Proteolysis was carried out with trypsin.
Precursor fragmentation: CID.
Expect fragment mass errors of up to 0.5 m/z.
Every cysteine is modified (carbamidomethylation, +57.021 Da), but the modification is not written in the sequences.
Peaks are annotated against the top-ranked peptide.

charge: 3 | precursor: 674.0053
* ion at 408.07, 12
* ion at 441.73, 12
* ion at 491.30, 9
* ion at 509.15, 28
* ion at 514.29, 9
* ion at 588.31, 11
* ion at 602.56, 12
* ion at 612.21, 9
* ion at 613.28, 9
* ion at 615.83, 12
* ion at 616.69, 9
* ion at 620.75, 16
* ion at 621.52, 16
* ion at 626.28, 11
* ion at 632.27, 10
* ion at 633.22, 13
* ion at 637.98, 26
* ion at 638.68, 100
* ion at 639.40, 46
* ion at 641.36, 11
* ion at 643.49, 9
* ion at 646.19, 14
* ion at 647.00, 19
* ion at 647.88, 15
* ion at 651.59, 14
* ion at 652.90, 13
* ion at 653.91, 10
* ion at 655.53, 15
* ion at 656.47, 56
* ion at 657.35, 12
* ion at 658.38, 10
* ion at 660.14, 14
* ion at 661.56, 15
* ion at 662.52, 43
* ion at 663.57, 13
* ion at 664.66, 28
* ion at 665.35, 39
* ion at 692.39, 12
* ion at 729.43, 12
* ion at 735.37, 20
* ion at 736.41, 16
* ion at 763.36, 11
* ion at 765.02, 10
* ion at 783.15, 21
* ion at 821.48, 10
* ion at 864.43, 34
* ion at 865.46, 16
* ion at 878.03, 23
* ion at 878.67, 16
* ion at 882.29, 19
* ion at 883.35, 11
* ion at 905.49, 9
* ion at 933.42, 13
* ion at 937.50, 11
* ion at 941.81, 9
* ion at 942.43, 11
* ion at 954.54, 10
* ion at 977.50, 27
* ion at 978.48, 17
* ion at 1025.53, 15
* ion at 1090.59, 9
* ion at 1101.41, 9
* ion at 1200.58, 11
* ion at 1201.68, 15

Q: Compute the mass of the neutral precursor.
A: 2018.994 Da, where the mass equals 3 times (m/z − 1.00728).

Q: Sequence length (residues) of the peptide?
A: It has 17 residues.

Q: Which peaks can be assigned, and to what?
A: {"735.37": "y6", "882.29": "y7", "729.43": "y12²⁺", "765.02": "y13²⁺", "878.03": "y15²⁺", "692.39": "b6", "954.54": "b8", "1025.53": "b9", "643.49": "b11²⁺", "937.50": "b16²⁺", "588.31": "y5-H2O", "821.48": "y14²⁺ or b7-H2O", "883.35": "y7 isotope"}

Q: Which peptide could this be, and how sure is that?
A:
1. HQLLAEFDALFESDKEK (confidence 0.99)

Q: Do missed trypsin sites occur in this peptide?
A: 1, located after K15.

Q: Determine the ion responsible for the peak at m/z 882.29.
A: m/z 882.29 is identified as y7, representing the last 7 residues (FESDKEK), charge 1+.

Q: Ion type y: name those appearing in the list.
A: y6, y7, y12, y13 and y15.

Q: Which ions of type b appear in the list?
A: b6, b8, b9, b11 and b16.